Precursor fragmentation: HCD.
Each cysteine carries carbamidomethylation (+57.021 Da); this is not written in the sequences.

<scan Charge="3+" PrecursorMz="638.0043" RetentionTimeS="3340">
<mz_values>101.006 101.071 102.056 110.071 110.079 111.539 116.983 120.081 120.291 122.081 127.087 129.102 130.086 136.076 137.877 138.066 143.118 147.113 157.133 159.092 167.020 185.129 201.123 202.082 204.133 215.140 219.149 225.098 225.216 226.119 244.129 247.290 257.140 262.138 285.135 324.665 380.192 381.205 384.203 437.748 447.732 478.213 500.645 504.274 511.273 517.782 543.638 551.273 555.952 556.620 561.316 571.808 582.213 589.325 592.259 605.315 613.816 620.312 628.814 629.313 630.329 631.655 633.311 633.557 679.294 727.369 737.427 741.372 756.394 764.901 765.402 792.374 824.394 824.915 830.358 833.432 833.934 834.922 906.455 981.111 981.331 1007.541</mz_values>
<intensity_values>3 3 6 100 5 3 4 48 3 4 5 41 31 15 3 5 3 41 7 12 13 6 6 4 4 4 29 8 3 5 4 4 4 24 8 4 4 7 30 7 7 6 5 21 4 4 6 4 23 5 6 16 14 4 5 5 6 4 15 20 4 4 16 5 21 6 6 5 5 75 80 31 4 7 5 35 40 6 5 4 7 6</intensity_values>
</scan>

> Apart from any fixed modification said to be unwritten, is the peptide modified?
Nope.

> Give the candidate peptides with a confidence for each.
VFHPRQELILSNSEDK - 0.99

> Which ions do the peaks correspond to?
Imm-Q at 101.071; Imm-E at 102.056; Imm-H at 110.071; Imm-F at 120.081; y1-H2O+ at 129.102; y1-NH3+ at 130.086; y1+ at 147.113; int(LS) at 201.123; int(SN) at 202.082; a2+ at 219.149; y2-H2O+ at 244.129; int(FH-CO) at 257.140; y2+ at 262.138; int(FH) at 285.135; b3+ at 384.203; b7++ at 447.732; y4+ at 478.213; b8++ at 504.274; y5+ at 592.259; y11-H2O++ at 629.313; y6+ at 679.294; int(PRQELI) at 737.427; y13-NH3++ at 756.394; y13++ at 764.901; y13++ isotope at 765.402; y7+ at 792.374; y14-NH3++ at 824.915; y14++ at 833.432; y14++ isotope at 833.934; b8+ at 1007.541

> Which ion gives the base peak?
Assignment for m/z 110.071: Imm-H, i.e. the immonium ion of histidine.

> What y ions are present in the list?
y1, y2, y4, y5, y6, y7, y13 and y14.